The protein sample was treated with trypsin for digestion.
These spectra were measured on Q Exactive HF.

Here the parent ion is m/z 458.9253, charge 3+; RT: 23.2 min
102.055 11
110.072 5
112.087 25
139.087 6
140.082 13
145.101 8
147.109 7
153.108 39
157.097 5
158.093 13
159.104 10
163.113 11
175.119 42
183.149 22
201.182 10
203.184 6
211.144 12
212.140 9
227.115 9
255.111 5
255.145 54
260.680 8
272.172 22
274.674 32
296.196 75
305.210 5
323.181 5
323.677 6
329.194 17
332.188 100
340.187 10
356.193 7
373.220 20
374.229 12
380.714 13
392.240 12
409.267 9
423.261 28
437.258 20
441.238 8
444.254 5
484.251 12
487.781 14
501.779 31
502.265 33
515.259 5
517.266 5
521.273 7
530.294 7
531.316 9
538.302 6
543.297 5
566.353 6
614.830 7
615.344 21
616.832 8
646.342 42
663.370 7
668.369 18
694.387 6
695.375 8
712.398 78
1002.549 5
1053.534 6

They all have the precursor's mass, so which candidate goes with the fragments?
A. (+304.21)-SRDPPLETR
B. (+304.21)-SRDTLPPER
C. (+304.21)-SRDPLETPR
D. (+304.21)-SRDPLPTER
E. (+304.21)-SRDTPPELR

Option C, (+304.21)-SRDPLETPR. Matched b and y ions stand at 8 for A, 7 for B, 14 for C, 10 for D and 6 for E.

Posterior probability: 0.99
Interpreted peaks:
  175.119 y1+
  272.172 y2+
  373.220 y3+
  502.265 y4+
  615.344 y5+
  712.398 y6+
  392.240 b1+
  274.674 b2++
  663.370 b3+
  332.188 b3++
  380.714 b4++
  437.258 b5++
  1002.549 b6+
  501.779 b6++
  158.093 y1-NH3+
  255.145 y2-NH3+
  356.193 y3-NH3+
  484.251 y4-H2O+
  694.387 y6-H2O+
  695.375 y6-NH3+
  531.316 b2-NH3+
  646.342 b3-NH3+
  323.181 b3-H2O++
  323.677 b3-NH3++
  543.297 b7-H2O++
  183.149 int. PL-CO
  211.144 int. PL
  340.187 int. PLE
  102.055 immonium E
  112.087 immonium R-NH3
  305.210 cleaved tag